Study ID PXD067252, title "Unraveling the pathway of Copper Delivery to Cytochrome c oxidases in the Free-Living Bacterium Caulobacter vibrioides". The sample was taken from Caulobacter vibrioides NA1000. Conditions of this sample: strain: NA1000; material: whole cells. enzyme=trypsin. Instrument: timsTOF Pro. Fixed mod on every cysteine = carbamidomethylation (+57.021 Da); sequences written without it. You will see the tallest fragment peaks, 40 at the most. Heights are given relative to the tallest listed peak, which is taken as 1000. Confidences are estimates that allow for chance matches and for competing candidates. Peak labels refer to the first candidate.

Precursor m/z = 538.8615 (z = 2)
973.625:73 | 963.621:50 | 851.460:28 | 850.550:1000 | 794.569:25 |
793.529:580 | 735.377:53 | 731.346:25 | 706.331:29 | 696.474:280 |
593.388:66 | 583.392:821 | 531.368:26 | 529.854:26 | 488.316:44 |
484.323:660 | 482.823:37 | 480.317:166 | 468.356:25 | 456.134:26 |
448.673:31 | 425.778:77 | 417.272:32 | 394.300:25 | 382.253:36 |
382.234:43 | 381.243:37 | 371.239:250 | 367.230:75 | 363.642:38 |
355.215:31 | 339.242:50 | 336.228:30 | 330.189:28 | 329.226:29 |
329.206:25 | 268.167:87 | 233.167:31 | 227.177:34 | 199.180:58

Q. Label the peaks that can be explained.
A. 371.239 = y3 +PVR; 484.323 = y4 +L; 583.392 = y5 +V; 696.474 = y6 +I; 793.529 = y7 +P; 850.550 = y8 +G; 425.778 = y8^2; 227.177 = b2 +LL; 199.180 = a2; 529.854 = prec-H2O^2; 268.167 = internal LGP

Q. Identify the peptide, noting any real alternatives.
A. LLGPIVLPVR
Posterior probability: 0.99

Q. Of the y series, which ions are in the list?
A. y3, y4, y5, y6, y7 and y8.

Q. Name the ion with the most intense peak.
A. Peak at m/z 850.550, assigned y8: the last 8 residues (GPIVLPVR), charge 1+.

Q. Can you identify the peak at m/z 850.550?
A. The m/z 850.550 peak is y8, meaning the last 8 residues (GPIVLPVR), charge 1+.